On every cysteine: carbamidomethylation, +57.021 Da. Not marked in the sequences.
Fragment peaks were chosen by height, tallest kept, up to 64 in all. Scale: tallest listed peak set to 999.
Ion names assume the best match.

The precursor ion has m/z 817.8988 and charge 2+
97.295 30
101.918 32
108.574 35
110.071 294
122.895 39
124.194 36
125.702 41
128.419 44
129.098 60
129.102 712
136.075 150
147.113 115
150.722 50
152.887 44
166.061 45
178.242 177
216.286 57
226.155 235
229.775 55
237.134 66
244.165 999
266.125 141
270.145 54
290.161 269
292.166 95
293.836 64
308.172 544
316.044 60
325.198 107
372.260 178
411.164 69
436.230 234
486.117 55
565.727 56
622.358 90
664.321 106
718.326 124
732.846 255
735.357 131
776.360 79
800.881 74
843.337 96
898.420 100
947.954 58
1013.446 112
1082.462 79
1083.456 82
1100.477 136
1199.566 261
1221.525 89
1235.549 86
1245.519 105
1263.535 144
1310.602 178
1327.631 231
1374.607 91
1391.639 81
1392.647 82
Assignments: 147.113 -> y1 +K; 244.165 -> y2 +P; 372.260 -> y3 +K; 622.358 -> y5 +SY; 1199.566 -> y10; 1327.631 -> y11 +Q; 732.846 -> y12²⁺ +H; 308.172 -> b3 +GLH; 436.230 -> b4 +Q; 664.321 -> b6 +NN; 735.357 -> b7 +A; 898.420 -> b8 +Y; 1013.446 -> b9 +D; 1100.477 -> b10 +S; 1263.535 -> b11 +Y; 1391.639 -> b12 +K; 129.102 -> y1-H2O; 226.155 -> y2-H2O; 1310.602 -> y11-NH3; 290.161 -> b3-H2O; 718.326 -> b7-NH3; 1082.462 -> b10-H2O; 1083.456 -> b10-NH3; 1245.519 -> b11-H2O; 1374.607 -> b12-NH3; 1235.549 -> a11; 266.125 -> int. HQ; 292.166 -> int. YK; 110.071 -> immonium H; 136.075 -> immonium Y; 1392.647 -> b12+i
Proposed peptide: GLHQNNAYDSYKPK
P(correct): 99%
Modifications: none
Formula: C72H107N21O23
Mass error: -1.1 ppm
Cleavages seen: 11 of 13
Observed mass: 1633.783 Da

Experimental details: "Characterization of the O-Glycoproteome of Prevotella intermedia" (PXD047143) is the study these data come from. Sample: Prevotella intermedia ATCC 25611 = DSM 20706. Sample conditions: strain: ATCC 25611. The proteins underwent trypsin digestion. Mass spectrometer: Orbitrap Fusion Lumos. Fragmentation method: HCD.